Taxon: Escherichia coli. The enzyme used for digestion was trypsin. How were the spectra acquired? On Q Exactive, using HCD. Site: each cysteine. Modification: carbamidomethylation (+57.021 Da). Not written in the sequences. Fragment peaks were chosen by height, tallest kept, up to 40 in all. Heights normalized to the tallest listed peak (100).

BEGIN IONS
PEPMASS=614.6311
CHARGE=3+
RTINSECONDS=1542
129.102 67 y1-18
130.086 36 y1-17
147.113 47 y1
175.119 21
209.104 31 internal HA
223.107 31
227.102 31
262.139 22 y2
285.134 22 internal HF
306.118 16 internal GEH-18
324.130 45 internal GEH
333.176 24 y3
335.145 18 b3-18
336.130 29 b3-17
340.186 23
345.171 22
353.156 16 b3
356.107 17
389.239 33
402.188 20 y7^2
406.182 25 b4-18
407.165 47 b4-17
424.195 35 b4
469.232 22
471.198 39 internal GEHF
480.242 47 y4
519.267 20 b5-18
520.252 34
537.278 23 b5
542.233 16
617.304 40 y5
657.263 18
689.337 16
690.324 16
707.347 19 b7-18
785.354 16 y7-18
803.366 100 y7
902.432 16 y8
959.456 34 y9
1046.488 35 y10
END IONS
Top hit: QSHAISTASGVGEHFADK (99%)
Precursor error: +0.6 ppm; Observed mass: 1840.871 Da; Residues the ladder does not order: Q1-H3, S6-A8, G12-E13